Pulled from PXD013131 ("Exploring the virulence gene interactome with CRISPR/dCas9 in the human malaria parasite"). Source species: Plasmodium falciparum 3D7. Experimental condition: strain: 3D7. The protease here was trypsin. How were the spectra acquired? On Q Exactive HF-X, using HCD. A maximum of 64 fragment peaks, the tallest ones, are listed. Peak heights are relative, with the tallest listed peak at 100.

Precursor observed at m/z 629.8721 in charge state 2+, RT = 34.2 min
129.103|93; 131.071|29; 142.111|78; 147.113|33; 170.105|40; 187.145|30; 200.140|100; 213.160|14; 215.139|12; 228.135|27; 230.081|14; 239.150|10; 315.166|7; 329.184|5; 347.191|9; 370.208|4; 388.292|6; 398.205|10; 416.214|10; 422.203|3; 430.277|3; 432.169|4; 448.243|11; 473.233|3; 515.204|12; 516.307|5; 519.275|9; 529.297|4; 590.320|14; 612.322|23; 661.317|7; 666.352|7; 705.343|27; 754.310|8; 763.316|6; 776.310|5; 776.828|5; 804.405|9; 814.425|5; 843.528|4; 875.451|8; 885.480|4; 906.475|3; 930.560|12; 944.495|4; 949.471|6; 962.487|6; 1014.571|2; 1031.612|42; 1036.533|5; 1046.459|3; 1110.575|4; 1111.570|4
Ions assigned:
  147.11 y1 +K
  388.29 y3 +LK
  843.53 y7
  930.56 y8 +S
  1031.61 y9 +T
  516.31 y9 2+
  228.14 b2 +NI
  329.18 b3 +T
  416.21 b4 +S
  129.10 y1-H2O
  1014.57 y9-NH3
  398.21 b4-H2O
  200.14 a2
Leading candidate: NITSNELVLKK, 0.99
Modified residues: none | Matched intensity: 43% | Organism: Plasmodium falciparum | Neutral mass: 1257.730 Da | Order not fixed by the main ion series: N1-I2, N5-V8, L9-K10